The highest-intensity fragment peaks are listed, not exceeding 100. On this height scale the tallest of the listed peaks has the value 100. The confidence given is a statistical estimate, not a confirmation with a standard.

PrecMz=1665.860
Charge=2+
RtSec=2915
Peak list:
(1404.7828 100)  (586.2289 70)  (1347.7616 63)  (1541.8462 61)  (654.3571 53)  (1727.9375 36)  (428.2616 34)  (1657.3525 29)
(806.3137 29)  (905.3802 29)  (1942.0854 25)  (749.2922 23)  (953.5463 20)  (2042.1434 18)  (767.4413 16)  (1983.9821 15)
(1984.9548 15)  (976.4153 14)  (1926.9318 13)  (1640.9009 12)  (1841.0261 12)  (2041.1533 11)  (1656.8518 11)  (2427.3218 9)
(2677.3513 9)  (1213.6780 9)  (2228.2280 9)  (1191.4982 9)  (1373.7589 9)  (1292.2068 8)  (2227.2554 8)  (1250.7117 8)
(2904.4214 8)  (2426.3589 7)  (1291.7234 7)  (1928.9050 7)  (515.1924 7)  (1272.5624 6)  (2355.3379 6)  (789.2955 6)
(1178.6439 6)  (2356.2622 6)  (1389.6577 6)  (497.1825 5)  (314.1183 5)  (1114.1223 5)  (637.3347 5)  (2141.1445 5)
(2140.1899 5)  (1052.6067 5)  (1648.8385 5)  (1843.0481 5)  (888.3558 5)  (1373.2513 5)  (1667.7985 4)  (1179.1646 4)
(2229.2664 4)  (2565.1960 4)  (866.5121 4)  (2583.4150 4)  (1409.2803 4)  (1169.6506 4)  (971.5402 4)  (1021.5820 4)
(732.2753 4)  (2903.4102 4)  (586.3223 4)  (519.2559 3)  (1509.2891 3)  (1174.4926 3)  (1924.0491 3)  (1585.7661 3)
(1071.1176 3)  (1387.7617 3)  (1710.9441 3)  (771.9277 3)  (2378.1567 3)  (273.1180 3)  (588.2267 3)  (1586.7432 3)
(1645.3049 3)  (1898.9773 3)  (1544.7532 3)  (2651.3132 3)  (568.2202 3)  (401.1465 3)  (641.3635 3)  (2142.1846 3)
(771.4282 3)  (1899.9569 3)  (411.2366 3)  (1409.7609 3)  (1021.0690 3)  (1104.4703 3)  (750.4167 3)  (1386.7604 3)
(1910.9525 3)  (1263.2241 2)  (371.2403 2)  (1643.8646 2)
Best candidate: C(+39.99)VASNAYGVAQSVVTLSVHGPPTVSVLPEGPVR
Conf.: favoured, 70%
Neutral mass: 3329.705 Da
Matched peaks: internal ASN = 273.1180 | b3 = 314.1183 | y3 = 371.2403 | b4 = 401.1465 | y4-NH3 = 411.2366 | y4 = 428.2616 | b5-H2O = 497.1825 | b5 = 515.1924 | b6-H2O = 568.2202 | b6 = 586.2289 | y6-NH3 = 637.3347 | y6 = 654.3571 | b7-NH3 = 732.2753 | b7 = 749.2922 | y7-NH3 = 750.4167 | y7 = 767.4413 | b8-NH3 = 789.2955 | b8 = 806.3137 | y8 = 866.5121 | b9-NH3 = 888.3558 | b9 = 905.3802 | y9 = 953.5463 | y19++ = 971.5402 | b10 = 976.4153 | y20++ = 1021.0690 | y10 = 1052.6067 | b11 = 1104.4703 | y22++ = 1114.1223 | y23-NH3++ = 1169.6506 | b12-NH3 = 1174.4926 | b12 = 1191.4982 | y24++ = 1213.6780 | y12 = 1250.7117 | y25++ = 1263.2241 | b13-H2O = 1272.5624 | y26++ = 1291.7234 | y13 = 1347.7616 | y27++ = 1373.2513 | y27++ 13C = 1373.7589 | y14-H2O = 1386.7604 | y14-NH3 = 1387.7617 | b14 = 1389.6577 | y14 = 1404.7828 | y30++ = 1509.2891 | y15 = 1541.8462 | b16-H2O = 1585.7661 | b16-NH3 = 1586.7432 | y16 = 1640.9009 | precursor-H2O++ = 1656.8518 | precursor-NH3++ = 1657.3525 | y17-NH3 = 1710.9441 | y17 = 1727.9375 | y18 = 1841.0261 | y19-H2O = 1924.0491 | b19 = 1926.9318 | y19 = 1942.0854 | b20 = 1983.9821 | y20 = 2041.1533 | y20 13C = 2042.1434 | y21 = 2140.1899 | y22 = 2227.2554 | y23 = 2355.3379 | b24 = 2378.1567 | y24 = 2426.3589 | b27 = 2677.3513 | b29 = 2903.4102 | b29 13C = 2904.4214

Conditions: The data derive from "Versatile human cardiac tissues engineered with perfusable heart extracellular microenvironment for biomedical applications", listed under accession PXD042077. Sample organism: Sus scrofa domesticus. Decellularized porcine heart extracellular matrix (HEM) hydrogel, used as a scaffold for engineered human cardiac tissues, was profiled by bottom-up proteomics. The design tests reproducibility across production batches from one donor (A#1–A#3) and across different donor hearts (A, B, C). Conditions of this sample: material: decellularized heart extracellular matrix hydrogel. The enzyme used for digestion was trypsin. Run on Q Exactive HF, fragmented with HCD.